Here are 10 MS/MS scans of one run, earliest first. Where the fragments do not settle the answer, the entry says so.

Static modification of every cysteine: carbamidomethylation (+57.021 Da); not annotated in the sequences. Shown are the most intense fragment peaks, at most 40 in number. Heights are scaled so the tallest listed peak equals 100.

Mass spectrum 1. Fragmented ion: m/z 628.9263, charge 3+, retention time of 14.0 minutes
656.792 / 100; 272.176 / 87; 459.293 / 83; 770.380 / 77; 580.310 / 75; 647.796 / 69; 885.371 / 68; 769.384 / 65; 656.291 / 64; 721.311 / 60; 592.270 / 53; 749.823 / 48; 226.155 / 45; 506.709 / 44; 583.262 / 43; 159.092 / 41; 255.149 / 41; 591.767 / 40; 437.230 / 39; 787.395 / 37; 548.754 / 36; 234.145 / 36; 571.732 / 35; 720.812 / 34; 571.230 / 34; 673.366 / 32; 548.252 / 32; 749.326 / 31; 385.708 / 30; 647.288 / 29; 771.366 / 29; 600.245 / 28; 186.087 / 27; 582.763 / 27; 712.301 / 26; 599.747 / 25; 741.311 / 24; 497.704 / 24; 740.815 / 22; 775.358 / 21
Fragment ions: 775.358 -> y6; 571.230 -> b11-H3PO4^2; 749.326 -> b14-H3PO4^2; 571.732 -> b11-H3PO4^2 isotope; 749.823 -> b14-H3PO4^2 isotope
Proposed sequence: GTDDS[Phospho]PKNSQEDLQDR 30%; else GTDDSPKNS[Phospho]QEDLQDR 20%; else GT[Phospho]DDSPKNSQEDLQDR 5%
Too few site-determining ions to place the modification firmly.
Neutral mass: 1883.757 Da

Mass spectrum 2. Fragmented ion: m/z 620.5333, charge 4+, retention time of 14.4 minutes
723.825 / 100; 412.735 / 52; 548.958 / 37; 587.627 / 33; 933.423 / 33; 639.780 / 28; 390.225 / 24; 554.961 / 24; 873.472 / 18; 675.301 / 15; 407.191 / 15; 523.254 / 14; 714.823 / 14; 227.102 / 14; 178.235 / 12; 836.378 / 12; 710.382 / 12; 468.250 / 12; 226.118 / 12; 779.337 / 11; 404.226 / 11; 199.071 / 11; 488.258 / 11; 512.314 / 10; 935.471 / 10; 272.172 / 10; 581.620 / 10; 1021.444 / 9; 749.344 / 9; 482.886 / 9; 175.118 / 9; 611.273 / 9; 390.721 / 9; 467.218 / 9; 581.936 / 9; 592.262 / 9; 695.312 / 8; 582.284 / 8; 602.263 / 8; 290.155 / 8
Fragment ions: 749.344 -> y6; 836.378 -> y7; 933.423 -> y8; 467.218 -> y8^2; 639.780 -> y12^2; 675.301 -> y13^2; 723.825 -> y14^2; 482.886 -> y14^3; 512.314 -> b6; 714.823 -> y14-H2O^2; 779.337 -> y15-NH3^2; 710.382 -> b8-H3PO4; 404.226 -> b9-H3PO4^2; 468.250 -> b10-H3PO4^2; 226.118 -> int. PQ
Proposed sequence: KLAAGAES[Phospho]PQPASGNSPSEDDRSK 90%
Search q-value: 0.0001
Neutral mass: 2478.104 Da
Residues whose order the peaks leave open: K1-A6, E7-Q10, S13-S16, E19-K24

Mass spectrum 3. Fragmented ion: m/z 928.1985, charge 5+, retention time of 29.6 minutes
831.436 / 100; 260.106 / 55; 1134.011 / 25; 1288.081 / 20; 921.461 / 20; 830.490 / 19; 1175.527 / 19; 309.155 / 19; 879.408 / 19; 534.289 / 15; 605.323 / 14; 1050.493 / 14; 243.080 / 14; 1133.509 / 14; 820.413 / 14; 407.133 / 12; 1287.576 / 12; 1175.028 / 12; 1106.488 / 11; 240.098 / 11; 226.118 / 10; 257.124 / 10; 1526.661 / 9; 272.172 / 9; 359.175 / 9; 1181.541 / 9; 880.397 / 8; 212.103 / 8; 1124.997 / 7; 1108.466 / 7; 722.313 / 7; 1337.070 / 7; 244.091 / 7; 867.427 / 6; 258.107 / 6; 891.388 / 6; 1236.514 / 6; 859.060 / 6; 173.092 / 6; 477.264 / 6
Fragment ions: 477.264 -> y4; 534.289 -> y5; 605.323 -> y6; 820.413 -> y8; 921.461 -> y9; 1050.493 -> y10; 1181.541 -> y11; 1526.661 -> y14; 1133.509 -> y21^2; 891.388 -> y24^3; 260.106 -> b2; 359.175 -> b3; 1124.997 -> y21-NH3^2; 1175.028 -> y22-H3PO4^2; 1287.576 -> y24-H3PO4^2; 243.080 -> b2-NH3; 257.124 -> int. QAG; 407.133 -> int. PQT[Phospho]; 722.313 -> int. PHTEEQ; 1134.011 -> y21^2 isotope; 1175.527 -> y22-H3PO4^2 isotope; 1288.081 -> y24-H3PO4^2 isotope
Proposed sequence: MQVDQEEPHTEEQQQQPQT[Phospho]PAENKAESEEMETSQAGSKDK 85%
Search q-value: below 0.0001
Neutral mass: 4635.956 Da
Residues whose order the peaks leave open: M1-Q2, D4-Q16, P17-T19, P20-E26, S27-E29, S33-Q34, S37-K40

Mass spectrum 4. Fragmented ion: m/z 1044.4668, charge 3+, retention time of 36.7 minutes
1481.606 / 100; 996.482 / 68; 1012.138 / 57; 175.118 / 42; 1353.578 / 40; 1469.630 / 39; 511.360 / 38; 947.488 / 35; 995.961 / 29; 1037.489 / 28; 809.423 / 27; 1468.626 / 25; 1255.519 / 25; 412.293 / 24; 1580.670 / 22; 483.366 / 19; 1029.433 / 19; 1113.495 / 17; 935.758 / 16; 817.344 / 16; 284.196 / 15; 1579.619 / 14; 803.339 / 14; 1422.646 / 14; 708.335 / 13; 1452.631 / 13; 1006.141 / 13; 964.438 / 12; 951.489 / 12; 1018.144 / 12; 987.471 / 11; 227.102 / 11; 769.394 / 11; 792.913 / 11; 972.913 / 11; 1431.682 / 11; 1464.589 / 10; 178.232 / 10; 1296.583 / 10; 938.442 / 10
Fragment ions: 175.118 -> y1; 708.335 -> y6; 1037.489 -> y9; 1296.583 -> y12; 1353.578 -> y13; 1468.626 -> y14; 803.339 -> y15^2; 809.423 -> b8-H3PO4; 1469.630 -> y14 isotope
Proposed sequence: KTPEGRAS[Phospho]PALGSGHHDGSGDSLEMSSLDR 45%; else KT[Phospho]PEGRASPALGSGHHDGSGDSLEMSSLDR 40%; else KTPEGRASPALGS[Phospho]GHHDGSGDSLEMSSLDR 5%
Too few site-determining ions to place the modification firmly.
Neutral mass: 3130.379 Da

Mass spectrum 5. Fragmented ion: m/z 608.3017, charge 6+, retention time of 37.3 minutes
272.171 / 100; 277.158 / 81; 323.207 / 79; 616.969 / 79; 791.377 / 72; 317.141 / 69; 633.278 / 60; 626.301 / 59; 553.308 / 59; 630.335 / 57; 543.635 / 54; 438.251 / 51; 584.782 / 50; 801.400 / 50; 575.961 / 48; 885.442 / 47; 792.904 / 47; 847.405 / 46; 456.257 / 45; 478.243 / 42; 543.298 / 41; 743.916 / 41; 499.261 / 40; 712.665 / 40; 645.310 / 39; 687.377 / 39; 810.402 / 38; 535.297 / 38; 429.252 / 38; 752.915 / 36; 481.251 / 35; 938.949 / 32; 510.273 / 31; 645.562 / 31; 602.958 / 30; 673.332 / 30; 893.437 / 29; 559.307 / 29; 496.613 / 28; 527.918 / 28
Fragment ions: 272.171 -> y2; 633.278 -> y5; 317.141 -> y5^2; 478.243 -> y8^2; 792.904 -> y15^2; 499.261 -> b5; 885.442 -> b9; 810.402 -> b15^2; 938.949 -> b17^2; 626.301 -> b17^3; 535.297 -> y5-H3PO4; 429.252 -> y8-H3PO4^2; 743.916 -> y15-H3PO4^2; 481.251 -> b5-H2O; 801.400 -> b15-H2O^2; 323.207 -> int. PPK
Proposed sequence: ARPSSPSTTWHRPASPCPSPGPGHALPPKPPS[Phospho]PR 90%
Neutral mass: 3643.767 Da
Residues whose order the peaks leave open: A1-S5, P6-T9, W10-S15, P16-C17, P18-S19, P20-L26, P27-K29, P30-S32, P33-R34

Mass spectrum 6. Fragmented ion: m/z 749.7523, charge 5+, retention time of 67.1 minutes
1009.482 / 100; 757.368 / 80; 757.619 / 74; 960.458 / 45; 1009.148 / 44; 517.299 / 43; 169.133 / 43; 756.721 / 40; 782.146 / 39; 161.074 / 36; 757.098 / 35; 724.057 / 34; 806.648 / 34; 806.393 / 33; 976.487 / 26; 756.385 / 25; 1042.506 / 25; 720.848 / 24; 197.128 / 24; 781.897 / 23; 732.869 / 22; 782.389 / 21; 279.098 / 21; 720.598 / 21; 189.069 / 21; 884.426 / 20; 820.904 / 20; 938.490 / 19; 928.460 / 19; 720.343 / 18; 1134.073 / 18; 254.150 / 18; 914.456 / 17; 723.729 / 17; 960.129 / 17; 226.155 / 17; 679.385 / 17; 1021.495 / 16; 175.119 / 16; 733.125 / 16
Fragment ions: 175.119 -> y1; 679.385 -> y6; 517.299 -> y9^2; 1021.495 -> y20^2; 1134.073 -> y22^2; 756.385 -> y22^3; 960.129 -> y27^3; 1009.148 -> y28^3; 189.069 -> b2; 820.904 -> y15-H2O^2; 161.074 -> a2; 254.150 -> int. GPV; 756.721 -> y22^3 isotope; 960.458 -> y27^3 isotope; 1009.482 -> y28^3 isotope
Proposed sequence: GMYDGPVFDLTTT[Phospho]PKGGTPAGSTRGS[Phospho]PTRPNPPVR 15%; else GMYDGPVFDLTTT[Phospho]PKGGT[Phospho]PAGSTRGSPTRPNPPVR 10%; else GMYDGPVFDLT[Phospho]TTPKGGTPAGSTRGS[Phospho]PTRPNPPVR 5%
Too few site-determining ions to place the modification firmly.
Neutral mass: 3743.725 Da

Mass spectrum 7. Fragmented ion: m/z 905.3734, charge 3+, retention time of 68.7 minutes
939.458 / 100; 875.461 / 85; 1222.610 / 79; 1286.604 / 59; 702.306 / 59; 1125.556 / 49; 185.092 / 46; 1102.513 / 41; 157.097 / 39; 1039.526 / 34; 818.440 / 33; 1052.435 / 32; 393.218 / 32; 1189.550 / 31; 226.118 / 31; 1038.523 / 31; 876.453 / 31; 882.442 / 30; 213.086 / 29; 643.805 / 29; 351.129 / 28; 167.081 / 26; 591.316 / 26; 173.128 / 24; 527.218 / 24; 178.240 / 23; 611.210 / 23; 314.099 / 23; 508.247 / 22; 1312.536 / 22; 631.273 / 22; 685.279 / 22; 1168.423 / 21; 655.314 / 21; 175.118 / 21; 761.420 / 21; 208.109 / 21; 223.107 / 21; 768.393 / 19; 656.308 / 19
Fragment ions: 393.218 -> y3; 508.247 -> y4; 655.314 -> y5; 768.393 -> y6; 882.442 -> y8; 939.458 -> y9; 1102.513 -> y10; 1189.550 -> y11; 1286.604 -> y12; 643.805 -> y12^2; 631.273 -> b6; 702.306 -> b7; 1168.423 -> b11; 591.316 -> y5-CH4SO; 761.420 -> y7-CH4SO; 818.440 -> y8-CH4SO; 875.461 -> y9-CH4SO; 1038.523 -> y10-CH4SO; 1125.556 -> y11-CH4SO; 1222.610 -> y12-CH4SO; 314.099 -> b3-H2O; 685.279 -> b7-NH3; 1039.526 -> y10-CH4SO isotope
Proposed sequence: DSENKGASS[Phospho]PDMEPSYGGGLFDM[Oxidation]VK 80%; else DSENKGAS[Phospho]SPDMEPSYGGGLFDM[Oxidation]VK 20%
Too few site-determining ions to place the modification firmly.
Neutral mass: 2713.098 Da

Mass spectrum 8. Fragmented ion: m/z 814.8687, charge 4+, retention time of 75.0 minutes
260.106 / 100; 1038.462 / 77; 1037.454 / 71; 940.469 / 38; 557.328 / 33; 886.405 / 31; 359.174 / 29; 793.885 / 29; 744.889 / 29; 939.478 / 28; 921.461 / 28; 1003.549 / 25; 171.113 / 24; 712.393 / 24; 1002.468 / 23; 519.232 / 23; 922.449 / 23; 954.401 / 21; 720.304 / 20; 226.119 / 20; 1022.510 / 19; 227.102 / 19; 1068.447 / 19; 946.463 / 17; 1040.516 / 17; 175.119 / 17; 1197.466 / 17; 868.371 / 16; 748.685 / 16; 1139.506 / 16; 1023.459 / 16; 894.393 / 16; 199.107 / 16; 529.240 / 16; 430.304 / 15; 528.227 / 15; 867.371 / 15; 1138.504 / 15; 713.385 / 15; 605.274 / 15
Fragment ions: 430.304 -> y4; 793.885 -> y15^2; 605.274 -> b5; 720.304 -> b6; 867.371 -> b7; 954.401 -> b8; 1068.447 -> b9; 1037.454 -> b29^3; 744.889 -> y15-H3PO4^2; 868.371 -> b7 isotope
Proposed sequence: REDGFDFSNEADSSIPGS[Phospho]PIQHGSTDLGIK 45%; else REDGFDFSNEADSSIPGSPIQHGS[Phospho]TDLGIK 30%; else REDGFDFSNEADSSIPGSPIQHGST[Phospho]DLGIK 15%
Too few site-determining ions to place the modification firmly.
Neutral mass: 3255.446 Da

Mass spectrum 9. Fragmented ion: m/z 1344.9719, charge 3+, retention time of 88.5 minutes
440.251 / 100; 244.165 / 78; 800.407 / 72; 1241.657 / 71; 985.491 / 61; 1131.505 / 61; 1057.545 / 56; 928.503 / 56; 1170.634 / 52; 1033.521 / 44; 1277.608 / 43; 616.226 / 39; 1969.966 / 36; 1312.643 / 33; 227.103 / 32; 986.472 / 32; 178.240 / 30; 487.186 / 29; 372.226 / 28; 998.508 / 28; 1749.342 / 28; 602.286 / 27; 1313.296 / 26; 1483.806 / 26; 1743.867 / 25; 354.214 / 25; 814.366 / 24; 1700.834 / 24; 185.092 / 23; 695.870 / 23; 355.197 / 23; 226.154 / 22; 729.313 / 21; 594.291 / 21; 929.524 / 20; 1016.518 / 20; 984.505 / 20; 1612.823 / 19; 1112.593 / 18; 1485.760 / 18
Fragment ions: 244.165 -> y2; 372.226 -> y3; 800.407 -> y7; 928.503 -> y8; 1057.545 -> y9; 1170.634 -> y10; 1241.657 -> y11; 1483.806 -> y13; 1612.823 -> y14; 1743.867 -> y15; 1969.966 -> y17; 985.491 -> y17^2; 1131.505 -> b10; 226.154 -> y2-H2O; 354.214 -> y3-H2O; 355.197 -> y3-NH3; 440.251 -> b4-H3PO4; 1033.521 -> b10-H3PO4; 695.870 -> b13-H3PO4^2; 185.092 -> int. PS; 227.103 -> int. PE; 487.186 -> int. PEME; 616.226 -> int. PEMEE; 729.313 -> int. PEMEEL
Proposed sequence: KLES[Phospho]PPPSTNPFLEDETTPEMEELALEKGELEQPK 80%; else KLESPPPS[Phospho]TNPFLEDETTPEMEELALEKGELEQPK 5%
Too few site-determining ions to place the modification firmly.
Neutral mass: 4031.894 Da

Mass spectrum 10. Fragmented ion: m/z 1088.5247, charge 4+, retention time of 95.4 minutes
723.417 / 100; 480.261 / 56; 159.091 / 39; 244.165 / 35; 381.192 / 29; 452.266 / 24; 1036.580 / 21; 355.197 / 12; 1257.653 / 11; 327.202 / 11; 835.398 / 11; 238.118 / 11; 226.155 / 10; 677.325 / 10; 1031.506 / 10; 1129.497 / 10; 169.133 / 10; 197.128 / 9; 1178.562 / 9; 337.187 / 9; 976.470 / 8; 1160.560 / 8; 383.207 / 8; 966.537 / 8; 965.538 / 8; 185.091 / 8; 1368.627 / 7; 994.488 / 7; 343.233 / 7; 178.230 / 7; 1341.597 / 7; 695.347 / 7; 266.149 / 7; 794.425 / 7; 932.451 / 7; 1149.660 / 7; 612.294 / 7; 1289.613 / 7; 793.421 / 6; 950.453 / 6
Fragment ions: 244.165 -> y2; 343.233 -> y3; 723.417 -> y6; 965.538 -> y8; 1036.580 -> y9; 1149.660 -> y10; 197.128 -> b2; 355.197 -> b4; 1129.497 -> b11; 226.155 -> y2-H2O; 266.149 -> b3-H2O; 337.187 -> b4-H2O; 835.398 -> b9-H3PO4; 932.451 -> b10-H3PO4; 1031.506 -> b11-H3PO4; 169.133 -> a2; 327.202 -> a4; 185.091 -> int. PS; 381.192 -> int. PPW; 383.207 -> int. PWV; 480.261 -> int. PPWV; 695.347 -> int. PPTRNE; 159.091 -> W immonium; 966.537 -> y8 isotope
Proposed sequence: VPSAPGQES[Phospho]PVPDTKSTPPTRNEPTT[Phospho]PSWLAEIPPWVPK 20%; else VPSAPGQESPVPDTKST[Phospho]PPTRNEPTT[Phospho]PSWLAEIPPWVPK 10%; else VPSAPGQES[Phospho]PVPDTKST[Phospho]PPTRNEPTTPSWLAEIPPWVPK 10%; else VPSAPGQES[Phospho]PVPDTKSTPPTRNEPTTPS[Phospho]WLAEIPPWVPK 5%
Too few site-determining ions to place the modification firmly.
Neutral mass: 4350.070 Da

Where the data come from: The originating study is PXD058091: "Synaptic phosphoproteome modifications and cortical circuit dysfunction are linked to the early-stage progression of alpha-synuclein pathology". Organism(s): Mus musculus. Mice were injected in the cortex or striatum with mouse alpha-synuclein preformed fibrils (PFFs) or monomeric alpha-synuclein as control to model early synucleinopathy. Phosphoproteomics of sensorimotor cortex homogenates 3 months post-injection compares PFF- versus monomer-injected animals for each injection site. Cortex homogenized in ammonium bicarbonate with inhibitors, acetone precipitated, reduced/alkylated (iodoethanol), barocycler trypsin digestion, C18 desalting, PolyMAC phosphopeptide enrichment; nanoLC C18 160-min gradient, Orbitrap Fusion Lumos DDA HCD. Sample conditions: strain: C57; material: sensorimotor cortex homogenate; treatment: alpha-synuclein preformed fibrils; time: 3 months post-injection; extract: phosphopeptide enrichment (PolyMAC). The proteins underwent trypsin digestion. Fragmentation was carried out by HCD, with Orbitrap Fusion Lumos as the instrument.